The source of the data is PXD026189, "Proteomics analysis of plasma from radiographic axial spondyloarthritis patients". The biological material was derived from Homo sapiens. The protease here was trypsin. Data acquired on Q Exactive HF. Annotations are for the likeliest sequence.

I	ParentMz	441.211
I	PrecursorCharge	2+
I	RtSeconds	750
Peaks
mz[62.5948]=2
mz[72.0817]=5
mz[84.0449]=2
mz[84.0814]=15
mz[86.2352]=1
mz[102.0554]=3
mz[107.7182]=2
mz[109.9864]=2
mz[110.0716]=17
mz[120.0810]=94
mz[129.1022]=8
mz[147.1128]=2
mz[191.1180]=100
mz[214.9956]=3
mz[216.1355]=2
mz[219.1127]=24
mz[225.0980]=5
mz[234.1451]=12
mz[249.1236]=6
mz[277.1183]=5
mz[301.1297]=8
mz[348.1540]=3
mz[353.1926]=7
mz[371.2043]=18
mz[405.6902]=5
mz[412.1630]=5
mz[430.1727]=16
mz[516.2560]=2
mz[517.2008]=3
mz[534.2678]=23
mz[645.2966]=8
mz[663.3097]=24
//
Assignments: y1 +K = 147.1128 | y2 +S = 234.1451 | y3 +H = 371.2043 | y4 +Y = 534.2678 | y5 +Q[+0.9840] = 663.3097 | y6^2+ +F = 405.6902 | b2 +AF = 219.1127 | b3 +Q[+0.9840] = 348.1540 | y1-18 = 129.1022 | y2-18 = 216.1355 | y3-18 = 353.1926 | y4-18 = 516.2560 | y5-18 = 645.2966 | a2 = 191.1180 | internal-HS = 225.0980 | internal-FQ[+0.9840]-28 = 249.1236 | internal-FQ[+0.9840] = 277.1183 | internal-YH = 301.1297 | internal-Q[+0.9840]YH = 430.1727 | internal-Q[+0.9840]YHS = 517.2008 | imm K-17 = 84.0814 | imm H = 110.0716 | imm F = 120.0810
Best match: AFQ[+0.9840]YHSK [0.99]
Modifications: deamidation on Q3
Formula: C41H56N10O12
Monoisotopic mass: 880.4079 Da
Intensity explained: 94%
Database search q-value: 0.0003
Precursor neutral mass: 880.407 Da
Order taken from the database: none